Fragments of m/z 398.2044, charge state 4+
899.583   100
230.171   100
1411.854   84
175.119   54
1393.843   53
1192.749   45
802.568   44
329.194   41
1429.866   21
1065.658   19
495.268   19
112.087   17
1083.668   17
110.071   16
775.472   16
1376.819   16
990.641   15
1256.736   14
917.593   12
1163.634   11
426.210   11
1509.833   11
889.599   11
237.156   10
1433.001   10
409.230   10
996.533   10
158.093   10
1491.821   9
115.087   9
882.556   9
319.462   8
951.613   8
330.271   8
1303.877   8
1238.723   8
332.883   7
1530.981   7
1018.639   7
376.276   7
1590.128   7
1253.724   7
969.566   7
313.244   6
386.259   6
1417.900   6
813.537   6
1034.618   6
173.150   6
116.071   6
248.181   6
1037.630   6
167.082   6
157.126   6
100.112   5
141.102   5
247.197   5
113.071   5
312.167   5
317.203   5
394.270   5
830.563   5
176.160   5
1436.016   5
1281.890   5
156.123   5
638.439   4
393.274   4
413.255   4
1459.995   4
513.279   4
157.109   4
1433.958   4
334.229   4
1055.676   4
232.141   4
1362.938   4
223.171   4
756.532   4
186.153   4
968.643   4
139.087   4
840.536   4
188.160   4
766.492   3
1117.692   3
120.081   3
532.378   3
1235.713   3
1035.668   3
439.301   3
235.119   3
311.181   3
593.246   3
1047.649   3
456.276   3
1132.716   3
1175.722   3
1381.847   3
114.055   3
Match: (+229.16)-SRK(+229.16)S(+79.97)PS(+79.97)PGR
Certainty: very high
Molecular formula: C55[13C]8H112N18[15N]2O23P2 | Monoisotopic mass: 1588.7894 Da | Intensity explained: 38% | Taxon: Homo sapiens | Precursor neutral mass: 1588.788 Da | Stretches of unproven order: P5-S6
Interpreted peaks: 112.09 Imm-R-NH3 | 157.11 y1-H2O | 158.09 y1-NH3 | 175.12 y1 | 230.17 cleaved tag | 232.14 y2 | 237.16 b2^2 | 311.18 y3-H2O | 312.17 y3-NH3 | 317.20 b1 | 329.19 y3 | 456.28 b2-NH3 | 495.27 y5-H3PO4 | 593.25 y5 | 802.57 a3 | 813.54 b3-NH3 | 830.56 b3 | 899.58 b4-H3PO4 | 1163.63 b6-H3PO4

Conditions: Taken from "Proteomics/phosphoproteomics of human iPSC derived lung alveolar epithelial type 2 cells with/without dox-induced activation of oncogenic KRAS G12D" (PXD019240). The biological material was derived from Homo sapiens. Sample conditions: strain: iPSC line with NKX2-1 GFP and SFTPC tdTomato reporters; material: iPSC-derived alveolar epithelial type 2 cells; genotype: doxycycline-inducible KRAS G12D in AAVS1; extract: phosphopeptide enrichment; tmt mix: doxycycline vs vehicle. Protease: trypsin. Spectrometer: Q Exactive HF-X. Note that fragments of known charge are reported as if singly charged.